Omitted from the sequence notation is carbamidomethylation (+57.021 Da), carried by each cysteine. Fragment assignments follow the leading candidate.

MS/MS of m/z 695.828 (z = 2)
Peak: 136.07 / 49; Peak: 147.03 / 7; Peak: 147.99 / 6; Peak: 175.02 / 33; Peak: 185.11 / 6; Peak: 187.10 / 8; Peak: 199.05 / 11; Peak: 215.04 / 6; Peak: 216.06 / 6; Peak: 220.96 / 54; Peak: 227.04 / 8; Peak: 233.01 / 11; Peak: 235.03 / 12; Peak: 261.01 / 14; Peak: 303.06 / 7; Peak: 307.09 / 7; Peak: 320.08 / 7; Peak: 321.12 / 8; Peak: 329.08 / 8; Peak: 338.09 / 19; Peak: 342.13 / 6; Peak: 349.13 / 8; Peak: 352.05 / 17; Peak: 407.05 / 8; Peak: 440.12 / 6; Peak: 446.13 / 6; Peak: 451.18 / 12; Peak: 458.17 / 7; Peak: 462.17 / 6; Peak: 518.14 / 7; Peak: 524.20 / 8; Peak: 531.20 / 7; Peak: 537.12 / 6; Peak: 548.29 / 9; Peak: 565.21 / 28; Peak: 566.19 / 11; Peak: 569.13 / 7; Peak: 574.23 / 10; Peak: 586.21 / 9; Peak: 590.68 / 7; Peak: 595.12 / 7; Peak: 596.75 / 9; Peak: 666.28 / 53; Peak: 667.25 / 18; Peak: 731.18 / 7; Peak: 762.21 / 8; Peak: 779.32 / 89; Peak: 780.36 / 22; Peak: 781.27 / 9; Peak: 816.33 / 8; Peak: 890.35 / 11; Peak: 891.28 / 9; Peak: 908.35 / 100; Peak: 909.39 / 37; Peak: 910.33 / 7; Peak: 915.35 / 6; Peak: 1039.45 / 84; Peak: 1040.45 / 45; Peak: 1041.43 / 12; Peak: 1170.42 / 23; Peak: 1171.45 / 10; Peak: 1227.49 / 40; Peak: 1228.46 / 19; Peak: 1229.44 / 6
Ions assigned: y1 175.02; b2 220.96; y2-H2O 320.08; y2-NH3 321.12; y2 338.09; b3 352.05; y3 451.18; y4 565.21; y4 isotope 566.19; y9 2+ 586.21; b5-NH3 595.12; y5 666.28; y5 isotope 667.25; y6 779.32; y6 isotope 780.36; y7-H2O 890.35; y7 908.35; y7 isotope 909.39; y8 1039.45; y8 isotope 1040.45; y9 1170.42; y9 isotope 1171.45; y10 1227.49; y10 isotope 1228.46
Proposed peptide: YGMMELTNLYR 0.99
Modifications: none
Calculated monoisotopic mass: 1389.6421 Da
Backbone bonds with an ion: 10 of 10
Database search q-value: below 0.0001
Protein: Flavin reductase-like, FMN-binding (Tery_0770, Q117X8)
Protein's organism: Trichodesmium erythraeum
Neutral mass: 1389.641 Da
Residues whose order the peaks leave open: none

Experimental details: The sample derives from Trichodesmium erythraeum IMS101. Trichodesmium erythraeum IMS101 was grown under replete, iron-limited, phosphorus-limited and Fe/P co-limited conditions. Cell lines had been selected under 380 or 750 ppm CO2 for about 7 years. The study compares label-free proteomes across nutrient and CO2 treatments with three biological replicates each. Sample details: strain: IMS101. The peptides come from proteins digested with trypsin. Spectra were acquired on Orbitrap Fusion. The fragment scans are low resolution (about ±0.5 m/z).